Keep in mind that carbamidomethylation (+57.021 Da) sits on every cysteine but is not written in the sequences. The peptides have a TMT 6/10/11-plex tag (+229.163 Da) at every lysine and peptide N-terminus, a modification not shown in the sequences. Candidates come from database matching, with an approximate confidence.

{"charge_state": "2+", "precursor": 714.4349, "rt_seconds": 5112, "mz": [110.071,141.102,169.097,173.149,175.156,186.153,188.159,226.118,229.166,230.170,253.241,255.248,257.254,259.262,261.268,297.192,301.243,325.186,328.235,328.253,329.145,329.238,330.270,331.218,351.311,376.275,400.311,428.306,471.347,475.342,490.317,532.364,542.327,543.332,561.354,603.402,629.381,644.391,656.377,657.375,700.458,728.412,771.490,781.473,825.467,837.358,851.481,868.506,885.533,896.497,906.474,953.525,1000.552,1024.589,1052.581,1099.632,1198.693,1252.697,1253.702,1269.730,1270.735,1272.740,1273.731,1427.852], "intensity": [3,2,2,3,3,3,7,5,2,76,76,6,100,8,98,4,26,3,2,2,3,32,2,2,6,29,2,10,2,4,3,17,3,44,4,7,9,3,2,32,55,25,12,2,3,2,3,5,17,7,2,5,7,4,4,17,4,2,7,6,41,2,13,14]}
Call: VVDNAPAGVK
Certainty: almost certain, 99%
Chemical formula: C58[13C]8H112N14[15N]2O18
Theoretical neutral mass: 1426.8550 Da
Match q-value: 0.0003
Protein's organism: Mytilus galloprovincialis
Measured neutral mass: 1426.855 Da
Annotation: 230.17 -> intact tag, 700.46 -> y_5, 543.33 -> b_3, 329.24 -> b_1, 657.38 -> b_4, 376.28 -> y_1, 301.24 -> a_1, 728.41 -> b_5, 532.36 -> y_3, 1099.63 -> y_9, 885.53 -> y_7, 1427.85 -> precursor, 771.49 -> y_6, 428.31 -> b_2, 629.38 -> a_4, 1000.55 -> y_8, 603.40 -> y_4, 896.50 -> b_7, 868.51 -> y_7-NH3, 953.53 -> b_8, 226.12 -> int PAG, 1052.58 -> b_9, 475.34 -> y_2, 1024.59 -> a_9, 329.15 -> int VDN, 325.19 -> int PAGV, 825.47 -> b_6, 400.31 -> a_2

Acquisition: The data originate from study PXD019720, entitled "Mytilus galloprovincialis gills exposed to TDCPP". The biological material was derived from Mytilus galloprovincialis. Sample details: run type: fraction series; material: gills; mixed conditions: control, solvent control (acetone) and TDCPP 10 µg/L at 7 and 28 days; extract: high pH reversed-phase peptide fraction; fraction: fraction 4. The peptides come from proteins digested with trypsin. Acquisition was done on LTQ Orbitrap Elite.